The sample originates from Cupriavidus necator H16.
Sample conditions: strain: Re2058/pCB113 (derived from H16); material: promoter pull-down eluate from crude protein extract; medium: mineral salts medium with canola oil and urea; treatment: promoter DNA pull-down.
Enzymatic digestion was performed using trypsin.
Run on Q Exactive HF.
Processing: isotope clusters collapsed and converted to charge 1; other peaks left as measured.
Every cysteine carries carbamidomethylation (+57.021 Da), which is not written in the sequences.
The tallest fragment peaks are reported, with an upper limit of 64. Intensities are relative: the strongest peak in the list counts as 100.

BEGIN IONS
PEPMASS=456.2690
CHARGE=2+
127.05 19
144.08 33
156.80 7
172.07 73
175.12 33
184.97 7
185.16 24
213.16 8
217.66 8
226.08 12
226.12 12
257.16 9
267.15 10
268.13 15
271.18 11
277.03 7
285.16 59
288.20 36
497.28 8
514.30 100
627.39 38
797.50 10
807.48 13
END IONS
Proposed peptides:
1. NGLLPELR	confident
Formula: C40H70N12O12
Monoisotopic mass: 910.5236 Da
Mass error: -0.2 ppm
Bonds covered: 6 of 7
Taxon: Cupriavidus necator
Precursor neutral mass: 910.523 Da
Residues the ladder does not order: P5-E6
Marked peaks: 144.08 (a2); 172.07 (b2); 175.12 (y1); 257.16 (a3); 267.15 (b3-H2O); 268.13 (b3-NH3); 271.18 (y2-NH3); 285.16 (b3); 288.20 (y2); 497.28 (y4-NH3); 514.30 (y4); 627.39 (y5); 797.50 (y7)